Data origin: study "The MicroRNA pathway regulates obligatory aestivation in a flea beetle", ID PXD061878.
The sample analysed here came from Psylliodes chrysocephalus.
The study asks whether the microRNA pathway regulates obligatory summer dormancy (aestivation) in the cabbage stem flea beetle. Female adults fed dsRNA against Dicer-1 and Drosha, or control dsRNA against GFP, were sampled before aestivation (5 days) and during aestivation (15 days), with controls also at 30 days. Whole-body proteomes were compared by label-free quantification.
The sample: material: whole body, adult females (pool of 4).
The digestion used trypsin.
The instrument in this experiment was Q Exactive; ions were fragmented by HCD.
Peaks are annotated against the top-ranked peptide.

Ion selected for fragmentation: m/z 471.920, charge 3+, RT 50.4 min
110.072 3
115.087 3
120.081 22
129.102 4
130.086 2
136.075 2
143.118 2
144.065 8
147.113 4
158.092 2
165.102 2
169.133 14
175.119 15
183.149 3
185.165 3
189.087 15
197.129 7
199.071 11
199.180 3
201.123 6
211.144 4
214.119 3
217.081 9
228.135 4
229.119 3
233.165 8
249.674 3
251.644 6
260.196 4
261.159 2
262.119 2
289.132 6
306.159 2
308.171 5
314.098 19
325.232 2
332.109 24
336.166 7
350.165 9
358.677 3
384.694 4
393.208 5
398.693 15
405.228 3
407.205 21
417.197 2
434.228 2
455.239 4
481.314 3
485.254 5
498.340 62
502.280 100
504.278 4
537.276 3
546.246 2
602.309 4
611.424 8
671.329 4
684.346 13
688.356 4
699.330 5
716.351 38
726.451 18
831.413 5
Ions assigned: 175.119: y1; 306.159: y2; 405.228: y3; 502.280: y4; 251.644: y4++; 308.171: b3; 455.239: b4; 602.309: b5; 716.351: b6; 358.677: b6++; 407.205: b7++; 158.092: y1-NH3; 289.132: y2-NH3; 485.254: y4-NH3; 699.330: b6-NH3; 350.165: b6-NH3++; 398.693: b7-NH3++; 143.118: a2; 688.356: a6; 169.133: internal-PV-CO; 197.129: internal-PV; 262.119: internal-FN; 546.246: internal-HFFN; 110.072: imm. H; 120.081: imm. F
Putative peptide: GLHFFNPVPVMR (prob. 0.99)
Mods: none; Elemental formula: C67H100N18O14S; Calculated mass: 1412.7387 Da; Explained intensity: 51%; Bond coverage: 9 of 11; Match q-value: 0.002; Protein match: 3-hydroxyacyl-CoA dehydrogenase (PSYICH_LOCUS2114, A0A9P0CJ37); Protein positions: 164-175; Precursor neutral mass: 1412.738 Da; Specificity: one end was not made by the enzyme; Residues whose order the peaks leave open: G1-H3